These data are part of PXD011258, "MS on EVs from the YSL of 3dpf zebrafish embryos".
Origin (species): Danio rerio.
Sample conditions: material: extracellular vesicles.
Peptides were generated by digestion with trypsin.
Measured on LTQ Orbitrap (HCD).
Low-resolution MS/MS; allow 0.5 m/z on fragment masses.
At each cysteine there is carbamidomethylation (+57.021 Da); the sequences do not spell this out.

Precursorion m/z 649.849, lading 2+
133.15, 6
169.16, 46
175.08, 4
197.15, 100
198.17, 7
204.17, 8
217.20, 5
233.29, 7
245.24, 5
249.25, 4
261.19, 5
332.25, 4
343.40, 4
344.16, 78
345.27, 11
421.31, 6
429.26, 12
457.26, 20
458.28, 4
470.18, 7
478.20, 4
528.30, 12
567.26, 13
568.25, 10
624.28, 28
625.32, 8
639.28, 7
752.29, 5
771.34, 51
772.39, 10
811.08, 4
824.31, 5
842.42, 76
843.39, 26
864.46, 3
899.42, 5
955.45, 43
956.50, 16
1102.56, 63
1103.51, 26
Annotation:
204.17	y2 +GK
470.18	y4 +HE
567.26	y5 +P
624.28	y6 +G
771.34	y7 +F
842.42	y8 +A
955.45	y9 +I
478.20	y9++
1102.56	y10 +F
197.15	b2 +[Delta:H(2)C(2)]-VA
344.16	b3 +F
457.26	b4 +I
528.30	b5 +A
824.31	y8-H2O
169.16	a2
429.26	a4
458.28	b4 M+1
625.32	y6 M+1
772.39	y7 M+1
843.39	y8 M+1
956.50	y9 M+1
1103.51	y10 M+1
Peptide matches:
  [Delta:H(2)C(2)]-VAFIAFGPHEGK [high]
Matched intensity: 87%
Cleavages seen: 8 of 11
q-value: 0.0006
Protein match: Large ribosomal subunit protein eL14 (rpl14, Q6DRN7)
Residues: 12-23
Taxon: Danio rerio
Residues the ladder does not order: V1-A2, H9-E10, G11-K12